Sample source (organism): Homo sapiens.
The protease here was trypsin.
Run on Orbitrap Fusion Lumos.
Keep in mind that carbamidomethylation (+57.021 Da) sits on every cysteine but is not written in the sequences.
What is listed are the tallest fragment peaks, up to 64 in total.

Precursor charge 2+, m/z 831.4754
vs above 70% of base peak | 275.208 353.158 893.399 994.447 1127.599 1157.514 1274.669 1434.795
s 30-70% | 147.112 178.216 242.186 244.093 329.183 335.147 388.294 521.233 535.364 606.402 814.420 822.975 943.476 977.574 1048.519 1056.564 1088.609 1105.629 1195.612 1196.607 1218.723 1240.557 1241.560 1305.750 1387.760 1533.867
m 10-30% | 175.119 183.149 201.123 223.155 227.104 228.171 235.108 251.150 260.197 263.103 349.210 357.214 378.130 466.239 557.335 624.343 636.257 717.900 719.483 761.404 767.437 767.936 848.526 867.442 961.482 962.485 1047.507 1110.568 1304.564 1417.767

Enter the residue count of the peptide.
A total of 14 residues.

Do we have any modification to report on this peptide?
No reportable modification.

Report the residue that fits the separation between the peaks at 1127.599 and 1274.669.
A difference of 147.070 is observed; it matches phenylalanine (F), residue mass 147.068.

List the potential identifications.
- KVESLQEEIAFLKK	0.99

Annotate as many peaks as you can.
[(147.112, "y1"), (201.123, "internal SL"), (228.171, "b2"), (242.186, "internal LK"), (275.208, "y2"), (329.183, "internal SLQ"), (357.214, "b3"), (388.294, "y3"), (535.364, "y4"), (557.335, "b5"), (606.402, "y5"), (717.900, "y12++"), (719.483, "y6"), (767.437, "y13++"), (767.936, "y13++ 13C"), (822.975, "parent-NH3++"), (848.526, "y7"), (943.476, "b8"), (977.574, "y8"), (1056.564, "b9"), (1088.609, "y9-NH3"), (1105.629, "y9"), (1110.568, "b10-NH3"), (1127.599, "b10"), (1218.723, "y10"), (1274.669, "b11"), (1305.750, "y11"), (1387.760, "b12"), (1417.767, "y12-NH3"), (1434.795, "y12"), (1533.867, "y13")]

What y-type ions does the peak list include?
y1, y2, y3, y4, y5, y6, y7, y8, y9, y10, y11, y12 and y13.

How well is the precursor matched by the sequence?
Theory gives m/z 831.4773; the error is then -2.2 ppm.

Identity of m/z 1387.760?
The signal at m/z 1387.760 corresponds to b12, namely the first 12 residues (KVESLQEEIAFL), charge 1+.